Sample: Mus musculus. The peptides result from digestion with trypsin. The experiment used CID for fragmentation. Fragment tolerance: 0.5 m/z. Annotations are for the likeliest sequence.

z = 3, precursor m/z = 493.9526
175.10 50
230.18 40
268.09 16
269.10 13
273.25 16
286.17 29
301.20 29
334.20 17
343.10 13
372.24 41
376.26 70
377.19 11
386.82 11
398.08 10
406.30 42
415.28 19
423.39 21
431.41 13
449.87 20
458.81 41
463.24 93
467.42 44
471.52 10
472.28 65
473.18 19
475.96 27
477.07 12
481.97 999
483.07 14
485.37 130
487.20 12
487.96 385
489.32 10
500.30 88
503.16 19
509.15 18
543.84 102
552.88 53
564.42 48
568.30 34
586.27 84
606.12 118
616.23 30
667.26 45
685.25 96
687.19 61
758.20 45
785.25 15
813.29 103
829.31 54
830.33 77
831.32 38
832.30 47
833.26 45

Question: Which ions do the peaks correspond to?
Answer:
376.26: y1 +K[TMT6plex]
463.24: y2 +S
564.42: y3 +T
685.25: b5
829.31: b7 +SG
458.81: b8++ +S
552.88: b10++ +TS
406.30: b7-H2O++
500.30: b9-H2O++
543.84: b10-H2O++
586.27: a4
487.96: parent-H2O+++
377.19: y1 M+1

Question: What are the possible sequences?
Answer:
#1 [TMT6plex]-TSPVASGSTSK[TMT6plex] (confidence 0.99)

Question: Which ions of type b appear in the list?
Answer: b5, b7, b8 and b10.

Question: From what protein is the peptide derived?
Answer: Centrosomal protein of 170 kDa (Cep170, Q6A065), residues 1068 to 1078.